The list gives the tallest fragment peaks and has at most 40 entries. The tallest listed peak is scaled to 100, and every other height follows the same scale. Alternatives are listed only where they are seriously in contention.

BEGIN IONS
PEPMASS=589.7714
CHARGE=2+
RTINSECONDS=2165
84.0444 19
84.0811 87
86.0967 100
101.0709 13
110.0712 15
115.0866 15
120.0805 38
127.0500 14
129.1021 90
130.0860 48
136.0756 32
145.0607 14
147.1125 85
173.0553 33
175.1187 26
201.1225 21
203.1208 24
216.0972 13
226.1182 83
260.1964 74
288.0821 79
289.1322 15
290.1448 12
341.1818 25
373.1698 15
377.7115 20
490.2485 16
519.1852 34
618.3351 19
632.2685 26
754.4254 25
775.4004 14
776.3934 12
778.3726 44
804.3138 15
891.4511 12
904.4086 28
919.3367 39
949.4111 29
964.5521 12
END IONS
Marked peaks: 84.0811: immonium K-17 | 86.0967: immonium L/I | 129.1021: y1-18 | 130.0860: y1-17 | 136.0756: immonium Y | 147.1125: y1 | 260.1964: y2 | 490.2485: y4 | 804.3138: b6 | 919.3367: b7
Possible peptides:
  KYSM(+15.99)YDDLK | very high
Mods: oxidation on M4
Calculated mass: 1177.5325 Da
Mass error: -3.6 ppm
Backbone bonds with an ion: 4 of 8
Order not fixed by the main ion series: K1-Y5

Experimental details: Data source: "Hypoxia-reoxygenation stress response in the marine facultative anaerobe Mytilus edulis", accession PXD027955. Sampled organism(s): Mytilus edulis. The enzyme used for digestion was trypsin. Which instrument? Q Exactive.